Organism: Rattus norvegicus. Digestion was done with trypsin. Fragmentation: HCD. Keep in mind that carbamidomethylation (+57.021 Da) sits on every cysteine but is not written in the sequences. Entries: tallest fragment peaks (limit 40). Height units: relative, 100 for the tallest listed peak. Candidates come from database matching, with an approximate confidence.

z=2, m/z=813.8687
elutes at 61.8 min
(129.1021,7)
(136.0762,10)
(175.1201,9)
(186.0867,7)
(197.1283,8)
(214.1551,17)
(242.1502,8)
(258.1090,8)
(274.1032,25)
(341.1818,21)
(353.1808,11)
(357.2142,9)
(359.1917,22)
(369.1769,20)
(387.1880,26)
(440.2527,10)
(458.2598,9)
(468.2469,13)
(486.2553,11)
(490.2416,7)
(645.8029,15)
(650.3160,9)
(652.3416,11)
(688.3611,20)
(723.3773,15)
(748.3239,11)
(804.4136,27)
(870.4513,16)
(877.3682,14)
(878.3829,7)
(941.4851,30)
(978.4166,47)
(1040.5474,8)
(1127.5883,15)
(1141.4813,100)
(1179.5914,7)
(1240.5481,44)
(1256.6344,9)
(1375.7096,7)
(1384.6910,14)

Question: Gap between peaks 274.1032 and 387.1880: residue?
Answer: Gap 113.0848: leucine or isoleucine (L/I), residue mass 113.0841.

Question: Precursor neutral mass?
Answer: The calculation (m/z − 1.00728) × 2 returns 1625.723 Da.

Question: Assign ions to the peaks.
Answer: [(175.1201, "y1"), (490.2416, "y3"), (748.3239, "y5"), (877.3682, "y6"), (978.4166, "y7"), (1141.4813, "y8"), (1240.5481, "y9"), (274.1032, "b3"), (387.1880, "b4"), (486.2553, "b5"), (369.1769, "b4-H2O"), (468.2469, "b5-H2O"), (359.1917, "a4"), (458.2598, "a5"), (357.2142, "int SGLV"), (136.0762, "Y immonium")]

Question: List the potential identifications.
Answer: ESGLVYTEEEWER
Match probability: 99%
Lower-ranked matches: -
Probably mixed in: QIQESVAFASQVYR (2+), giving b2 242.1502, y5 652.3416, y6 723.3773, y7 870.4513, y8 941.4851, y9 1040.5474, y10 1127.5883, y11 1256.6344, y12 1384.6910